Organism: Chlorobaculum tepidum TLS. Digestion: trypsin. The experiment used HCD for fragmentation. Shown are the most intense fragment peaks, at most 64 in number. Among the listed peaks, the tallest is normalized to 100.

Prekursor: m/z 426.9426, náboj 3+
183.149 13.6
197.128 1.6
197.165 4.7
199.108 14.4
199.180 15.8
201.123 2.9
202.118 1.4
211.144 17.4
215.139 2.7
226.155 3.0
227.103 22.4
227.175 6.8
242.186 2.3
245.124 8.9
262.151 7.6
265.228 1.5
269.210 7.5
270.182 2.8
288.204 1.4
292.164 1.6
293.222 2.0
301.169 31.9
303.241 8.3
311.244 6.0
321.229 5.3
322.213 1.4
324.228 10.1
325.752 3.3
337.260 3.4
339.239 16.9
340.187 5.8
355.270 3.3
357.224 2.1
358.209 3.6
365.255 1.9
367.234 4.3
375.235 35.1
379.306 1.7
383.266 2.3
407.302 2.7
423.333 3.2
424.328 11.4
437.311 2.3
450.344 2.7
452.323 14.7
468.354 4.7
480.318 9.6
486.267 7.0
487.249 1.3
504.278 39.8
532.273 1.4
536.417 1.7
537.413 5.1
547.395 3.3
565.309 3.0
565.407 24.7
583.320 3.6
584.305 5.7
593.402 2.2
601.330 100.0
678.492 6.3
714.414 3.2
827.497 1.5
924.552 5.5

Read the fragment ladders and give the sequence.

The neutral mass of the precursor (m/z 426.9426, 3+) is 1277.806 Da.

y series, read from the C-terminus, starting from water plus a proton (19.018):
y2 262.151: +243.133 = a gap (could be D + K, or R + S, in either order)
y3 375.235: +113.084 = L/I
y4 504.278: +129.043 = E
y5 601.330: +97.052 = P
y6 714.414: +113.084 = L/I
y7 827.497: +113.083 = L/I
y8 924.552: +97.055 = P
Going from the last y ion to the whole peptide (MH+): 354.26 = an unassigned stretch

b series from the N-terminal end, starting value H+ (1.007):
b2 227.175: +226.168 = a mass that would fit L/I + L/I
b3 355.270: +128.095 = K
b4 452.323: +97.053 = P
b5 565.407: +113.084 = L/I
b6 678.492: +113.085 = L/I

Sequence with mass gaps: [226.168]KPLLPEL[243.133]. L = Leu or Ile.

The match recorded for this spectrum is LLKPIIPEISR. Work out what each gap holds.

LL weighs 226.168, for the gap of 226.168.
SR weighs 243.133, for the gap of 243.133.
Its calculated mass is 1277.807 Da, and the precursor gives 1277.806.

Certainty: near certain, 99%
Peak annotations: int. PI-CO = 183.15, int. PE-CO = 199.11, a2 = 199.18, int. IS = 201.12, int. PI = 211.14, int. KP = 226.16, int. PE = 227.10, b2 = 227.18, int. LK = 242.19, y2-NH3 = 245.12, y2 = 262.15, y5-H2O++ = 292.16, y5++ = 301.17, int. PII = 324.23, b3-H2O = 337.26, int. LKP = 339.24, int. IPE = 340.19, b3 = 355.27, y3-H2O = 357.22, y3-NH3 = 358.21, y3 = 375.24, a4 = 424.33, b4 = 452.32, y4-H2O = 486.27, y4-NH3 = 487.25, y4 = 504.28, a5 = 537.41, b5-H2O = 547.40, b5 = 565.41, y5-H2O = 583.32, y5-NH3 = 584.31, y5 = 601.33, b6 = 678.49, y6 = 714.41, y7 = 827.50, y8 = 924.55